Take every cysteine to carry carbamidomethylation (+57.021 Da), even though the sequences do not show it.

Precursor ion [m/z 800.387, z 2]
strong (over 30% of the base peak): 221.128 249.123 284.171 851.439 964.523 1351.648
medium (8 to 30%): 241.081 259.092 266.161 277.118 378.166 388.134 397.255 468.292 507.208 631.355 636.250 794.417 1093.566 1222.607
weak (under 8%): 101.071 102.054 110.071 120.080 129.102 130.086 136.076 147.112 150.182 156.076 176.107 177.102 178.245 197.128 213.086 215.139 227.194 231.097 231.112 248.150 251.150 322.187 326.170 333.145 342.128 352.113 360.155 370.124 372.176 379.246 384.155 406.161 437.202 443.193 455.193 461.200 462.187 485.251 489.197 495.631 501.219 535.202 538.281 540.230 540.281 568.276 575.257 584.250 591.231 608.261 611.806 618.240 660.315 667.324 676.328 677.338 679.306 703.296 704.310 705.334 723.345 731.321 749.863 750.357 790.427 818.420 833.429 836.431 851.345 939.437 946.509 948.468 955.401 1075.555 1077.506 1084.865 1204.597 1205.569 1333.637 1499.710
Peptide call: TFEEEIGYYALHK
Certainty: near certain
Calculated mass: 1598.7617 Da
Cleavages seen: 12 of 12
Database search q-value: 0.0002
Protein: 3-oxoacyl-[acyl-carrier-protein] synthase 2 (fabF, A0A2D3LI89)
Location: 114-126
Species: Prevotella intermedia
Ions assigned: immonium E (102.054) | immonium H (110.071) | immonium F (120.080) | y1-H2O+ (129.102) | y1-NH3+ (130.086) | immonium Y (136.076) | y1+ (147.112) | a2+ (221.128) | int EE-CO (231.097) | b2-H2O+ (231.112) | int EE-H2O (241.081) | b2+ (249.123) | int LH (251.150) | int EE (259.092) | y2-H2O+ (266.161) | int FE (277.118) | y2+ (284.171) | int ALH (322.187) | b3-H2O+ (360.155) | int EEE-H2O (370.124) | int EEI (372.176) | b3+ (378.166) | y3-H2O+ (379.246) | int GYY (384.155) | int EEE (388.134) | y3+ (397.255) | int FEE (406.161) | int GYYA (455.193) | y4+ (468.292) | int YALH (485.251) | b4-H2O+ (489.197) | int EEEI (501.219) | b4+ (507.208) | int FEEE (535.202) | y9-H2O++ (538.281) | y10++ (611.806) | b5-H2O+ (618.240) | y5+ (631.355) | b5+ (636.250) | y11-H2O++ (667.324) | y11++ (676.328) | b6-H2O+ (731.321) | y12++ (749.863) | y6+ (794.417) | y7+ (851.439) | y8+ (964.523) | y9-H2O+ (1075.555) | y9+ (1093.566) | y10-H2O+ (1204.597) | y10+ (1222.607) | y11-H2O+ (1333.637) | y11+ (1351.648)

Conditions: Source organism: Prevotella intermedia ATCC 25611 = DSM 20706. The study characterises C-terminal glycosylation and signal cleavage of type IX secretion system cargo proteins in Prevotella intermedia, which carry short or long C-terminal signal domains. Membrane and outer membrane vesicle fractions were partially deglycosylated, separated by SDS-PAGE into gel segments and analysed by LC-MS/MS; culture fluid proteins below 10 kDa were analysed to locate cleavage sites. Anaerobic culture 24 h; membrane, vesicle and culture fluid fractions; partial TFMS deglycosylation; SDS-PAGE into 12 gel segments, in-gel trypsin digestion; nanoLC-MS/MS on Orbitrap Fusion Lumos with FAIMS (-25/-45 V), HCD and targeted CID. Sample conditions: strain: ATCC 25611; medium: brain-heart infusion and tryptic soy broth with hemin, vitamin K and cysteine; time: 24 h growth. The proteins had been digested by trypsin. MS/MS on Orbitrap Fusion Lumos, fragmentation by HCD.